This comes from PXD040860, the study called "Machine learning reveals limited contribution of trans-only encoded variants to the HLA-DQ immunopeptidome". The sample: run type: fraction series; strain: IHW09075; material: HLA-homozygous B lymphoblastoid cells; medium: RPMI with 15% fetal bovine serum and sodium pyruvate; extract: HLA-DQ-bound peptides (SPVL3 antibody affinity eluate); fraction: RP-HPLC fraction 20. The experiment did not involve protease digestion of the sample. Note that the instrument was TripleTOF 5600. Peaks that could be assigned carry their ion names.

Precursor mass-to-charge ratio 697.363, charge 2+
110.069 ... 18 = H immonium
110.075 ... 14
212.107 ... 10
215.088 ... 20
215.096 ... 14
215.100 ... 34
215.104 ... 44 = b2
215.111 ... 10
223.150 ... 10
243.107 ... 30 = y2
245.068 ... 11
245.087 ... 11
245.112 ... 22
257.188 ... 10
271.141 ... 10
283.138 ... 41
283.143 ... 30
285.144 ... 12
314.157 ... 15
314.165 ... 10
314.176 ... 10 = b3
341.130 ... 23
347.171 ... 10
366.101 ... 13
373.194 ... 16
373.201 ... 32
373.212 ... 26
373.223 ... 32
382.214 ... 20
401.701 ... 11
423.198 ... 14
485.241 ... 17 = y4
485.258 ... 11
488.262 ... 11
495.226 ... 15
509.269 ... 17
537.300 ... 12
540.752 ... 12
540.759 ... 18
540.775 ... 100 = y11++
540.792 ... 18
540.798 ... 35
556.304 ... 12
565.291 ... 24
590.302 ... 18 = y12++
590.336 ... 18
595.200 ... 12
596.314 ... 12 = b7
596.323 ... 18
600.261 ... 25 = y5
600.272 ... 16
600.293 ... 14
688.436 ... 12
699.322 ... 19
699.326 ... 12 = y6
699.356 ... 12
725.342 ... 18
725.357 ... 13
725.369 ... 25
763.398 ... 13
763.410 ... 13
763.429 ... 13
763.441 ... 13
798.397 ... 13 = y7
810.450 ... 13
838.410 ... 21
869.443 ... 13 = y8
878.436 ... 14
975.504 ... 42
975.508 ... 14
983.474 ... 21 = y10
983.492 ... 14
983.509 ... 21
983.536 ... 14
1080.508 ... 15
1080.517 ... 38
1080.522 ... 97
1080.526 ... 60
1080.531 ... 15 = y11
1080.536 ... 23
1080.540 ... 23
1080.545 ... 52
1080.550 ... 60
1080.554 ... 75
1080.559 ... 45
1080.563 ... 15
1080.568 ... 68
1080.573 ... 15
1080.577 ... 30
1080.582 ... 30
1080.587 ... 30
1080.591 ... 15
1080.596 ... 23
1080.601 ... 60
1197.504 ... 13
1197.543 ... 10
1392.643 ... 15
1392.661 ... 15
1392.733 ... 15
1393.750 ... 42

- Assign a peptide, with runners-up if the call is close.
  DVVPGGAVVDEIHS
Est. probability: 0.99
Other possibilities: nothing close